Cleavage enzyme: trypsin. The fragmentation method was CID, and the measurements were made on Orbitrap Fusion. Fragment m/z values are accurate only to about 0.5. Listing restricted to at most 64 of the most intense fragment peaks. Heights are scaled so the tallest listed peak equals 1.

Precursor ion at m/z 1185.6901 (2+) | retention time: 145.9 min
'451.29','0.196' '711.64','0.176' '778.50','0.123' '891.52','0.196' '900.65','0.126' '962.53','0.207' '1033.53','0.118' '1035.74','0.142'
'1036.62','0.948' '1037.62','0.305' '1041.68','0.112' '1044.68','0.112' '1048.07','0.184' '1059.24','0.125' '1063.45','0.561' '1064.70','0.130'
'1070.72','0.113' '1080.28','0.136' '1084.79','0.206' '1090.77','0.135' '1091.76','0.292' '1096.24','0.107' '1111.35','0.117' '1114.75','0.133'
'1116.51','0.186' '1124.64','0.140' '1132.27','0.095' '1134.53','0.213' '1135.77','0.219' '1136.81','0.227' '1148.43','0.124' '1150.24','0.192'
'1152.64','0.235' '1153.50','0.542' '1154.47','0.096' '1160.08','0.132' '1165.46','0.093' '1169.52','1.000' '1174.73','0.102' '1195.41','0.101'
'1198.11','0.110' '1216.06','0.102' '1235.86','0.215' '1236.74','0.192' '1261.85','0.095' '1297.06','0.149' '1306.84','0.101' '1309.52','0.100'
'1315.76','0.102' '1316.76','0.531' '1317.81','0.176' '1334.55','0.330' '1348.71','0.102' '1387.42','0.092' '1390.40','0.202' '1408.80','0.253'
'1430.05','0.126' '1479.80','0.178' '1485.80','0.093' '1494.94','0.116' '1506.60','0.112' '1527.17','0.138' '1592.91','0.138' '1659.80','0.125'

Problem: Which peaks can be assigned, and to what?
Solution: 451.29 = y1 or a2; 778.50 = b5; 891.52 = b6; 962.53 = b7; 1036.62 = y6; 1037.62 = y6 13C; 1063.45 = b8; 1116.51 = b9-H2O; 1134.53 = b9; 1135.77 = y7; 1236.74 = y8; 1316.76 = b11-H2O; 1317.81 = b11-H2O 13C; 1334.55 = b11; 1408.80 = y10; 1479.80 = y11; 1592.91 = y12; 1659.80 = b14

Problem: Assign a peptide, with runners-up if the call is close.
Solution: (+304.21)-SSEGLLATATVPLDLFK(+304.21) (prob. 0.99)

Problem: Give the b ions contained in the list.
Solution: b5, b6, b7, b8, b9, b11 and b14.